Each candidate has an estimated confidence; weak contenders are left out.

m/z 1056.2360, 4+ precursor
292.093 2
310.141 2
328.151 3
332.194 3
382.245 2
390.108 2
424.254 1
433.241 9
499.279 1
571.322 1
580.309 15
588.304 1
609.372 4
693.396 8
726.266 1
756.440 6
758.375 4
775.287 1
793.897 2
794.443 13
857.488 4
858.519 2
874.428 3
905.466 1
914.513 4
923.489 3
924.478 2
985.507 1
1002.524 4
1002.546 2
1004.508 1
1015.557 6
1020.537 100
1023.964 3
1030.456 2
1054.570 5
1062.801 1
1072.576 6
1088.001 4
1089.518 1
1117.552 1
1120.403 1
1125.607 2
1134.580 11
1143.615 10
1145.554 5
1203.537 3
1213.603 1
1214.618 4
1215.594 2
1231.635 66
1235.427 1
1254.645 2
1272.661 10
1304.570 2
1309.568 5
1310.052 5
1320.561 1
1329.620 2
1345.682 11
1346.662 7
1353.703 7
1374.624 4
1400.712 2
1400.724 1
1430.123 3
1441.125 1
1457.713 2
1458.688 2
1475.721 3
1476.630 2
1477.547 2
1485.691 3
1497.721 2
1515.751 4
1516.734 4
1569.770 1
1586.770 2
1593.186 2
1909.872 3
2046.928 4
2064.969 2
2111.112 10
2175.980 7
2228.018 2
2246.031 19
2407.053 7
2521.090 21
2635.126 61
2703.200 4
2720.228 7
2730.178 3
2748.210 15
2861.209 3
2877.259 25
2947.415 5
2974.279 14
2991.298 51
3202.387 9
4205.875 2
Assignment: (+57.02)-KPVGGLFTGTGAEQDAC(+57.02)YHQAC(+57.02)DNIENPNPETLFTNAK, probability 0.70
Precursor neutral mass: 4220.915 Da
Labelled peaks: internal PET-H2O 310.141 | internal PET 328.151 | y3 332.194 | b3 382.245 | internal C(+57.02)DN 390.108 | internal PVGGL 424.254 | y4 433.241 | b10-H2O++ 499.279 | internal PVGGLF 571.322 | y5 580.309 | internal PETLF 588.304 | b6 609.372 | y6 693.396 | b7 756.440 | b15++ 758.375 | b16++ 793.897 | y7 794.443 | b8 857.488 | y8-H2O 905.466 | b9 914.513 | y8 923.489 | y9-H2O 1002.524 | b10 1015.557 | y9 1020.537 | b19++ 1023.964 | b11-H2O 1054.570 | b11 1072.576 | b20++ 1088.001 | y10-NH3 1117.552 | b12-H2O 1125.607 | y10 1134.580 | b12 1143.615 | b22++ 1203.537 | y11-NH3 1214.618 | y11 1231.635 | b13-H2O 1254.645 | b13 1272.661 | b24-NH3++ 1309.568 | y22-NH3++ 1310.052 | y12 1345.682 | b25++ 1374.624 | b14 1400.712 | b26-H2O++ 1430.123 | b15-H2O 1497.721 | b15 1515.751 | b16-NH3 1569.770 | b16 1586.770 | b29-NH3++ 1593.186 | b18 1909.872 | b19 2046.928 | y19 2175.980 | b21-H2O 2228.018 | b21 2246.031 | b23 2521.090 | b24 2635.126 | a25 2720.228 | b25-H2O 2730.178 | b25 2748.210 | b26 2877.259 | b27-NH3 2974.279 | b27 2991.298 | b29 3202.387

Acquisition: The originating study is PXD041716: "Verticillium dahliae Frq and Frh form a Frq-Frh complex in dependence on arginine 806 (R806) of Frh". Source organism: Verticillium dahliae JR2. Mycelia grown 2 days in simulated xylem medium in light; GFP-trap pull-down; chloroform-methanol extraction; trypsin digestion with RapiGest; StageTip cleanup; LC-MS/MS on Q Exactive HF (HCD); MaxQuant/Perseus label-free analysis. Sample details: strain: JR2; material: mycelium; medium: simulated xylem medium; time: 2 days; extract: GFP pull-down eluate. The proteins had been digested by trypsin. Tandem mass spectra were obtained on Q Exactive HF. Fragments with a clear isotope pattern were recalculated as singly charged ions.